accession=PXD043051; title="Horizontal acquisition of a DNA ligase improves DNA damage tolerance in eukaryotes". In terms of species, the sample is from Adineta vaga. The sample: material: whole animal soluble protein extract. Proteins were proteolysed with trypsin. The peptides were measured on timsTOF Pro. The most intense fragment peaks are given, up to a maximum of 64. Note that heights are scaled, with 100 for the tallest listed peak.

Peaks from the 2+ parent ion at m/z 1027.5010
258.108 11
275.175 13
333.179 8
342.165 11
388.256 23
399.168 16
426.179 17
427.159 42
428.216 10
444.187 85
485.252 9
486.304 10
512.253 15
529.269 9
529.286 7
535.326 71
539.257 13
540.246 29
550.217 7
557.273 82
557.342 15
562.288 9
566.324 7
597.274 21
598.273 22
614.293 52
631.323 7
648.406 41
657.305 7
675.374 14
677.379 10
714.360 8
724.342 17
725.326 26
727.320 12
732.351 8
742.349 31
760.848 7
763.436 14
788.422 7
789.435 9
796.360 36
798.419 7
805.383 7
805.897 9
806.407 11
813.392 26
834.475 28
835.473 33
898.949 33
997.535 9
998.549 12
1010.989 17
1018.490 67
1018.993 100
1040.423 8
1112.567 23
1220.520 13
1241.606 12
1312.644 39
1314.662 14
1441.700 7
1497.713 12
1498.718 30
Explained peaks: 1018.993 prec-17(2+), 444.187 b3, 557.273 b4, 535.326 y4, 1018.490 prec-18(2+), 614.293 b5, 427.159 b3-17, 648.406 y5, 1312.644 y11, 796.360 b7-17, 898.949 y15(2+), 742.349 b6, 540.246 b4-17, 834.475 y7, 813.392 b7, 725.326 b6-17, 388.256 y3, 1112.567 y9, 597.274 b5-17, 426.179 b3-18, 724.342 b6-18, 763.436 y6, 1220.520 b10, 539.257 b4-18, 275.175 y2, 1497.713 y13, 1241.606 y10, 258.108 b2, 485.252 int WLGQ, 997.535 y8, 805.897 y14(2+), 714.360 a6, 1040.423 b9-17
First choice: QEWLGQAEDYADIFLQK, very high, 99%
Mods: none | Elemental formula: C94H136N22O30 | Monoisotopic mass: 2052.9793 Da | Mass error: +4.0 ppm | Cleavages seen: 14 of 16 | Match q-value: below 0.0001 | Order taken from the database: Q1-E2, Q16-K17